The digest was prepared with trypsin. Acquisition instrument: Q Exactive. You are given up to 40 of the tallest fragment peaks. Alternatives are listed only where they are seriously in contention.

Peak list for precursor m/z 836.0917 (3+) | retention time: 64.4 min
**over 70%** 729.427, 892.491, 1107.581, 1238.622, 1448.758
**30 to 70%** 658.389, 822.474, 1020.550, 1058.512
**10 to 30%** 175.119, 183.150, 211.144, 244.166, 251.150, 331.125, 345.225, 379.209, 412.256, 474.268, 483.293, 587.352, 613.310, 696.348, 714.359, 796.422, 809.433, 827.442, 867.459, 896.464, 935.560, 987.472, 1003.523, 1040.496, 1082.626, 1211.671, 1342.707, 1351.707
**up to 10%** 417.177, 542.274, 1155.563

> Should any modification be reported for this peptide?
Yes, report carbamidomethylation on C8.

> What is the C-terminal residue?
Residue: arginine (R).

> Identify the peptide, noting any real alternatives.
* LHQYATIC[Carbamidomethyl]APIMSQYAALEGLR [very high]

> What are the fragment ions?
175.119 y1
183.150 internal-PI-CO
211.144 internal-PI
251.150 b2
345.225 y3
379.209 b3
474.268 y4
542.274 b4
587.352 y5
613.310 b5
658.389 y6
696.348 b6-H2O
714.359 b6
729.427 y7
809.433 b7-H2O
827.442 b7
892.491 y8
987.472 b8
1003.523 y9-NH3
1020.550 y9
1040.496 b9-H2O
1058.512 b9
1107.581 y10
1155.563 b10
1238.622 y11
1351.707 y12
1448.758 y13
Probably mixed in: DSQMEFLPIEAPAPK [z=2] - y2 244.166, b3 331.125, y4 412.256, y5 483.293, y8 822.474, y9 935.560, y10 1082.626, y11 1211.671, y12 1342.707